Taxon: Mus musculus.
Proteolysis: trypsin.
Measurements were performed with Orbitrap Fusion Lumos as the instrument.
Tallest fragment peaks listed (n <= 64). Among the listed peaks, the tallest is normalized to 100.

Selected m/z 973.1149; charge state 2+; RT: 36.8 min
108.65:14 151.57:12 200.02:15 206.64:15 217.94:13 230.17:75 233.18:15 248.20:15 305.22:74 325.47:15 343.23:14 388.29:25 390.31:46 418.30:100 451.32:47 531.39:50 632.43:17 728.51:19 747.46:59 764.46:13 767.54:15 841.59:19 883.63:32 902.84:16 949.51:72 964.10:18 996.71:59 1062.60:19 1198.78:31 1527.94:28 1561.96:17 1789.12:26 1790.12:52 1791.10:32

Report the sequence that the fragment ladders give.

In neutral form, the 2+ precursor at m/z 973.1149 has a mass of 1944.215 Da.

The y series goes from the C-terminus, and its starting value is water plus a proton (19.018):
y1 451.32: +432.30 = K(+304.21)
y2 883.63: +432.31 = K(+304.21)
y3 996.71: +113.08 = L/I
y5 1198.78: +202.07 = a gap, perhaps A + M, or D + S
y ion 1527.94: +329.16 = a stretch that the mass alone does not identify
Interval from the last y ion to the full peptide (MH+): 417.28 = L/I with the terminal +304.21

Start at 1.007 (a proton) and follow the b series from the N-terminus:
b1 418.30: +417.29 = L/I with the terminal +304.21
b2 531.39: +113.09 = L/I
b3 632.43: +101.04 = T
b4 747.46: +115.03 = D
b6 949.51: +202.05 = a gap, perhaps D + S
b7 1062.60: +113.09 = L/I
Between the last b ion and the whole peptide (MH+ - H2O): 864.61 = a mass that would fit K(+304.21) + K(+304.21)

These steps get as far as [TMTpro]-LLTD(202.05 Da)LK[TMTpro]K[TMTpro], leaving the gaps open. Read L as L or I.

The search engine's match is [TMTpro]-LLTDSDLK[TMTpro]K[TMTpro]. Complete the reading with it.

The gap of 202.05 is SD, calculated 202.059.
The whole peptide comes to 1944.208 Da, against 1944.215 measured.

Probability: 0.99
Annotated peaks: 451.32 = y1, 883.63 = y2, 996.71 = y3, 1198.78 = y5, 1527.94 = y8, 764.46 = y8^2+, 418.30 = b1, 531.39 = b2, 632.43 = b3, 747.46 = b4, 949.51 = b6, 1062.60 = b7, 390.31 = a1, 964.10 = precursor-18^2+, 305.22 = intact tag